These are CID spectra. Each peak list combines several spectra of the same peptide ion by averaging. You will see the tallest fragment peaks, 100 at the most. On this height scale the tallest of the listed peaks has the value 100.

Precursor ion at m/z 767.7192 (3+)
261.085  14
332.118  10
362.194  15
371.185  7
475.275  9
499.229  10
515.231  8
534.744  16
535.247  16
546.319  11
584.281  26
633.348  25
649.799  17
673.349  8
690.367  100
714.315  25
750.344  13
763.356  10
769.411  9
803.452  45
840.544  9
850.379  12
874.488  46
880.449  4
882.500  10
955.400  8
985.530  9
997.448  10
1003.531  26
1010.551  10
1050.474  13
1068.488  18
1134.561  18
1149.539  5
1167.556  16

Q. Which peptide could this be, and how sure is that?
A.
* IASENFTSFAVMEALGSALTNK	99%

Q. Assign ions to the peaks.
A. y3 (362.194) | y4 (475.275) | y5 (546.319) | y6 (633.348) | y7 (690.367) | y8 (803.452) | y9 (874.488) | y10 (1003.531) | y11 (1134.561) | b5 (515.231) | b7 (763.356) | b8 (850.379) | b9 (997.448) | b10 (1068.488) | b11 (1167.556) | y7-NH3 (673.349) | y10-H2O (985.530) | b10-H2O (1050.474) | b11-H2O (1149.539) | int(ME) (261.085) | int(MEA) (332.118) | int(EALG) (371.185)

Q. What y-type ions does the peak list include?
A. y3, y4, y5, y6, y7, y8, y9, y10 and y11.

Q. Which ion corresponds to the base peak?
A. The ion y7 accounts for m/z 690.367: the last 7 residues (GSALTNK), charge 1+.

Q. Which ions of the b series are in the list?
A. b5, b7, b8, b9, b10 and b11.

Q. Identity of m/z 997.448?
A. Peak at m/z 997.448, assigned b9: the first 9 residues (IASENFTSF), charge 1+.